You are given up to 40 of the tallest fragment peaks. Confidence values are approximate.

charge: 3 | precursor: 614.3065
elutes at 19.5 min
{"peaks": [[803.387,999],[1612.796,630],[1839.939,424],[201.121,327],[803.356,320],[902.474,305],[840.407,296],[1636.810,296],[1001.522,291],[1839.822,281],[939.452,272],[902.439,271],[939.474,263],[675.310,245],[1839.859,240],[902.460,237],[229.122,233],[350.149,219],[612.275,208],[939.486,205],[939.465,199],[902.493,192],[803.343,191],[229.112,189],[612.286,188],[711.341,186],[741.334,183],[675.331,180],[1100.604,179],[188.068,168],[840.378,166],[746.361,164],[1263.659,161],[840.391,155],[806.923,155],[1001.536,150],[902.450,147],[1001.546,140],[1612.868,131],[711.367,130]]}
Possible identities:
1. VEPDHYVVVGAQRDAW | confident
Modifications: none; Molecular formula: C83H121N23O25; Error: +3.9 ppm; Share of listed intensity explained: 50%; Bonds covered: 9 of 15; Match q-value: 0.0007; Protein match: Transferrin receptor protein 1 (TFRC, P02786); Protein positions: 397-412; Precursor neutral mass: 1839.898 Da; Order not fixed by the main ion series: V1-E2, P3-H5, Q12-A15
Peak assignments:
| m/z | ion |
|---|---|
| 675.33 | y_5 |
| 746.36 | y_6 +A |
| 803.39 | y_7 +G |
| 902.45 | y_8 +V |
| 1001.52 | y_9 +V |
| 1100.60 | y_10 +V |
| 1263.66 | y_11 +Y |
| 1612.80 | y_14 +PDH |
| 806.92 | y_14^2+ |
| 229.12 | b_2 +VE |
| 741.33 | b_6 |
| 840.39 | b_7 +V |
| 939.45 | b_8 +V |
| 1636.81 | b_15 |
| 201.12 | a_2 |
| 350.15 | internal PDH |
| 612.29 | internal PDHYV |
| 711.34 | internal PDHYVV |

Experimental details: Organism: Homo sapiens. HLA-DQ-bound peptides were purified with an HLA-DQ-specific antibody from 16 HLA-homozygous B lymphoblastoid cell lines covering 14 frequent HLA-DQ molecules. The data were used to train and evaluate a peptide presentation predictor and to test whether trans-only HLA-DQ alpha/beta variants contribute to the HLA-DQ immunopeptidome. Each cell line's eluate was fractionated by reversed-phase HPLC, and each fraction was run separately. Proteolytic digestion was not part of the sample preparation. Mass spectrometer used: TripleTOF 5600.